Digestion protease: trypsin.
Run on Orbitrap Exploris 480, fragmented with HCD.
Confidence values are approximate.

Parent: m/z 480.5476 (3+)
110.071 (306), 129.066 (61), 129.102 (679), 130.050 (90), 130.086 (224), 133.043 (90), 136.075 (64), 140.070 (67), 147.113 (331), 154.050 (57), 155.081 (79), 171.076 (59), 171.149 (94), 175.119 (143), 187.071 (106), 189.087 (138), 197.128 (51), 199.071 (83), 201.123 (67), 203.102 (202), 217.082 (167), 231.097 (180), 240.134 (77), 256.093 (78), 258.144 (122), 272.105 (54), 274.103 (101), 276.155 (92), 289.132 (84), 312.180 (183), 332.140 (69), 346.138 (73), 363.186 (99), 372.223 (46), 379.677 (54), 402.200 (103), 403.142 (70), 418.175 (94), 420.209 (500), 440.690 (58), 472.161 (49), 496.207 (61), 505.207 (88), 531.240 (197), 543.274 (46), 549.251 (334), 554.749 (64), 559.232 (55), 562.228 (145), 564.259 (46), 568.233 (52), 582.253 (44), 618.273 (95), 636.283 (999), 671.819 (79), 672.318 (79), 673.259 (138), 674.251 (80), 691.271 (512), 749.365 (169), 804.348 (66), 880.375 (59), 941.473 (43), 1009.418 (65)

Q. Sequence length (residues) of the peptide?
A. Its length is 13 residues.

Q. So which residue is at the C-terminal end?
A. K, that is, lysine.

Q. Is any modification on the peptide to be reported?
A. Yes. Modification list: carbamidomethylation on C1.

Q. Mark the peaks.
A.
129.10,y1-18
130.09,y1-17
133.04,a1
147.11,y1
187.07,internal GE
189.09,internal ES-28
199.07,internal ES-18
201.12,internal LS
217.08,internal ES
256.09,internal ESG-18
258.14,y2-18
272.11,b2-17
274.10,internal ESG
276.16,y2
289.13,b2
346.14,b6(2+)
363.19,y3
402.20,y4-18
403.14,internal ESGE
418.18,b3
420.21,y4
505.21,b4
531.24,y5-18
549.25,y5
562.23,b5
618.27,y6-18
636.28,y6
673.26,b6-18
691.27,b6
749.37,y7
804.35,b7

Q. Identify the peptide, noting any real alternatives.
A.
1. C(+57.02)KESGELSEGSEK (99%)

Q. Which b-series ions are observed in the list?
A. b2, b3, b4, b5, b6 and b7.

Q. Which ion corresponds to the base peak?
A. What appears at m/z 636.283 is y6, namely the last 6 residues (SEGSEK), charge 1+.

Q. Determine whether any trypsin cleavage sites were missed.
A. 1 altogether: after K2.